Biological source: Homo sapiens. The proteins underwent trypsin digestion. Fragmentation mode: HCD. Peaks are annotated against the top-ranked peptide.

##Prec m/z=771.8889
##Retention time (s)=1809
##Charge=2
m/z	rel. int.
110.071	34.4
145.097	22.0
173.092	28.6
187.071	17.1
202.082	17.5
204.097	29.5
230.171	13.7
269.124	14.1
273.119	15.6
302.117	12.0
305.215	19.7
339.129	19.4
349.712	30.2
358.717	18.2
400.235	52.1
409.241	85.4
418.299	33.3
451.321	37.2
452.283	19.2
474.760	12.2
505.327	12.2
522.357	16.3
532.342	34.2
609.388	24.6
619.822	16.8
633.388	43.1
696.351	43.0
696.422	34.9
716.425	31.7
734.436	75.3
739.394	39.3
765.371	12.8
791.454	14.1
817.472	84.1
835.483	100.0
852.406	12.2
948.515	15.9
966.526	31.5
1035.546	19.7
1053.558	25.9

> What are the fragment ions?
- y2 +AN, 204.097
- b1 +[TMTpro]-L, 418.299
- b2 +N, 532.342
- b3 +T, 633.388
- b4 +T, 734.436
- b5 +T, 835.483
- b6 +M, 966.526
- b7 +S, 1053.558
- y2-NH3, 187.071
- b4-H2O, 716.425
- b5-H2O, 817.472
- b6-H2O, 948.515
- b7-H2O, 1035.546
- internal AT-CO, 145.097
- internal AT, 173.092
- internal SN, 202.082
- internal SNA, 273.119
- tag ion, 305.215

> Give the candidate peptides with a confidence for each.
* [TMTpro]-LNTTTMSNATAN (prob. 99%)

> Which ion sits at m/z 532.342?
m/z 532.342 represents b2, namely the first 2 residues (LN), charge 1+.